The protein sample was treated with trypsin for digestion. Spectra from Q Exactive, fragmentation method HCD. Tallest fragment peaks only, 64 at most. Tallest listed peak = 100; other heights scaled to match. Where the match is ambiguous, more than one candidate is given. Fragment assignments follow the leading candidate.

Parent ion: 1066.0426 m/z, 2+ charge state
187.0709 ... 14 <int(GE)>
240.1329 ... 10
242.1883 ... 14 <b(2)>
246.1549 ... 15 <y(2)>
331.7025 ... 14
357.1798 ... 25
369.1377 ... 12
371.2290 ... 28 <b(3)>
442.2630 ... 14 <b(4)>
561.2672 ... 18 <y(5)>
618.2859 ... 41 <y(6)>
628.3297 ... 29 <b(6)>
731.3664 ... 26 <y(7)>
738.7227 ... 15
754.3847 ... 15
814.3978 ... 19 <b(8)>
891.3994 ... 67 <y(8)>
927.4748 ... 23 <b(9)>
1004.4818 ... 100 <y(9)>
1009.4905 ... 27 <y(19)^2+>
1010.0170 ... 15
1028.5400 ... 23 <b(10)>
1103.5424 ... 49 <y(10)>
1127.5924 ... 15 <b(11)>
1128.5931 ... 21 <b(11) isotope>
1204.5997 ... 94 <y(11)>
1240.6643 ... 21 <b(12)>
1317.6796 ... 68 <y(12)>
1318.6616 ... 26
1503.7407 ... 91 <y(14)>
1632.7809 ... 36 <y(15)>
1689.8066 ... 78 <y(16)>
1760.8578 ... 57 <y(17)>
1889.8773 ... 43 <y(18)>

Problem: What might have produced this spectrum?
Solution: LKEAGEGEITVLC[+57.0215]IGGEEAR (confidence 0.99)

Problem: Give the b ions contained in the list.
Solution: b2, b3, b4, b6, b8, b9, b10, b11 and b12.

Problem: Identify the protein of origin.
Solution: Electron transfer flavoprotein small subunit (etfB, B0MCQ5, Anaerostipes caccae), residues 48 to 67.

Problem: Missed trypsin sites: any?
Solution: Cleavage was missed after K2, for a total of 1.